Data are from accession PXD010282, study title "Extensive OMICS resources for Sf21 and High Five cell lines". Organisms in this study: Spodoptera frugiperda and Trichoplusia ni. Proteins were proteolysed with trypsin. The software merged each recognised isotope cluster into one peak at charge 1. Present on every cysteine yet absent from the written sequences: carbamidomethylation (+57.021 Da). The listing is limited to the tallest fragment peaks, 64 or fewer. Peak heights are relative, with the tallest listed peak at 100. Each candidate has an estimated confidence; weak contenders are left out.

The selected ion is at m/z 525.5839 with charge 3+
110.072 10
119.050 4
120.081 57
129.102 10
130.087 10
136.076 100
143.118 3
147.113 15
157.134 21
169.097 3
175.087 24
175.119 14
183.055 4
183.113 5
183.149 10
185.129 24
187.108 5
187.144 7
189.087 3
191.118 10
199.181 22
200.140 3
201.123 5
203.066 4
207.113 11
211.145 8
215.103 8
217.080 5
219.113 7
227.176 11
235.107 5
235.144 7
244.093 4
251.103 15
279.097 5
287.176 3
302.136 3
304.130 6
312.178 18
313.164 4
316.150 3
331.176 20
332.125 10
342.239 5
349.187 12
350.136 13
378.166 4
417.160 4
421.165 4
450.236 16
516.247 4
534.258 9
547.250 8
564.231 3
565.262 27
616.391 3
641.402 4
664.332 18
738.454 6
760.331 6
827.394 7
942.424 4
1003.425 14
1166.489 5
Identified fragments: 136.076 imm. Y, 120.081 imm. F, 565.262 y4, 185.129 b2, 157.134 a2, 331.176 y2-H2O, 664.332 y5, 450.236 y3, 251.103 int DY-CO, 147.113 y1, 350.136 int FSD, 349.187 y2, 207.113 int FS-CO, 130.087 y1-NH3, 332.125 int FSD-H2O, 191.118 int AF-CO, 129.102 y1-H2O, 534.258 b5, 215.103 int DV, 547.250 y4-H2O, 219.113 int AF, 827.394 y6, 304.130 int TW(ox), 187.108 int DV-CO, 235.107 int FS, 279.097 int DY, 217.080 int DT, 417.160 int SDVD, 942.424 y7, 378.166 int VDY, 203.066 int SD, 516.247 b5-H2O, 189.087 int DT-CO, 302.136 int SDV, 316.150 int VDT
Rank 1: IAFSDVDYVDTW(ox)K [probable]
Mods: oxidation on W12
Formula: C73H103N15O24
Precursor mass error: -0.1 ppm
Intensity explained: 69%
Backbone bonds with an ion: 9 of 12
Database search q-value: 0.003
Protein match: SFRICE_036660 (SFRICE_036660, A0A2H1W567)
Location: 67-79
Organism: Spodoptera frugiperda
Observed mass: 1573.730 Da
Order not fixed by the main ion series: I1-A2, F3-D5